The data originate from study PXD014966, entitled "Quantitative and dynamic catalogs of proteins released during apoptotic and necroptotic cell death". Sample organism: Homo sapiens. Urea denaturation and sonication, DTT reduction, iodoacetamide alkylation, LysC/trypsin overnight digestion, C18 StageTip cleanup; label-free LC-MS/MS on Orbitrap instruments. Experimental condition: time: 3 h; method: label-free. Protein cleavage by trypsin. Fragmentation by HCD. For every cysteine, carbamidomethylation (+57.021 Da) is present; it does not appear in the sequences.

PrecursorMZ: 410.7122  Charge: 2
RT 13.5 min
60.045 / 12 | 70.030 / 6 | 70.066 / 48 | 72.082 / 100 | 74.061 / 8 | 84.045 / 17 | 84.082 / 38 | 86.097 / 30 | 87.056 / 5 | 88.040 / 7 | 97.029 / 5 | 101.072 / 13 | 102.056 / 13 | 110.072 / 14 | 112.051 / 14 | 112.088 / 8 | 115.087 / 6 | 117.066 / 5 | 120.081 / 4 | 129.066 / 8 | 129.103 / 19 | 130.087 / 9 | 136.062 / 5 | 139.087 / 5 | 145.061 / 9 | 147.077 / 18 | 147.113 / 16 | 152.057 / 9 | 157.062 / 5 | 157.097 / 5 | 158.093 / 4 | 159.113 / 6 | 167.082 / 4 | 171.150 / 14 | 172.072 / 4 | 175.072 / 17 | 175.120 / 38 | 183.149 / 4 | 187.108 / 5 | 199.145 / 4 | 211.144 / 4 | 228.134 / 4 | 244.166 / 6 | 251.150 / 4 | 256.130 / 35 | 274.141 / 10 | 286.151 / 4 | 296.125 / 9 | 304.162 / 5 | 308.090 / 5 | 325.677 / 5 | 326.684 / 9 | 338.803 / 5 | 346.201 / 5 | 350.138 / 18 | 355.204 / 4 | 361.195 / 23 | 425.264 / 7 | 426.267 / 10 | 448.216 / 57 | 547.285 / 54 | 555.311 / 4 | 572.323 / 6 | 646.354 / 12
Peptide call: SSVVGSER
How sure: secure
Lower-ranked matches: -
Mods: none | Theoretical neutral mass: 819.4086 Da | Explained intensity: 55% | Backbone bonds with an ion: 5 of 7 | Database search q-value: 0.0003 | Protein match: NF-kappa-B essential modulator (IKBKG, Q9Y6K9) | Residues: 247-254 | Taxon: Homo sapiens
Assigned peaks:
72.082  V immonium
448.216  y4+
547.285  y5+
175.120  y1+
256.130  b3-H2O+
129.103  VG-CO internal
147.077  a2+
175.072  b2+
84.045  E-H2O immonium
171.150  VV-CO internal
102.056  E immonium
60.045  a1+
646.354  y6+
274.141  b3+
145.061  GS internal
112.088  R-NH3 immonium
159.113  SV-CO internal
187.108  SV internal
117.066  GS-CO internal
304.162  y2+
157.097  VG internal
157.062  b2-H2O+
158.093  y1-NH3+
286.151  y2-H2O+
199.145  VV internal